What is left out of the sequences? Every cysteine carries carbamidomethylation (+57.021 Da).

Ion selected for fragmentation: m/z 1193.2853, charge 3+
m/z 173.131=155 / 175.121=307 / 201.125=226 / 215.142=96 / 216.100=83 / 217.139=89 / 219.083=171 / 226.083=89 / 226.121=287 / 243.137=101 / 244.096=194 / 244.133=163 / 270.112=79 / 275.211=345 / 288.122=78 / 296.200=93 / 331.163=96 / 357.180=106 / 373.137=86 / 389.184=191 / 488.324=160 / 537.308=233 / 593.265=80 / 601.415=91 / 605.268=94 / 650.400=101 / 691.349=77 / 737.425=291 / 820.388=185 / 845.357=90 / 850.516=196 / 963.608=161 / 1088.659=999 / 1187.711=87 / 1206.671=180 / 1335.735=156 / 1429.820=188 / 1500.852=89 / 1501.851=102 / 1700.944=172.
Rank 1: no confident match
Observed mass: 3576.834 Da

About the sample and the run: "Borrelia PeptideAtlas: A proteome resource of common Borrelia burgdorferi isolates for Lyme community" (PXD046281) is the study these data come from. The sample material stems from Borreliella burgdorferi. Conditions of this sample: strain: B31; time: stationary phase; method: Q Exactive.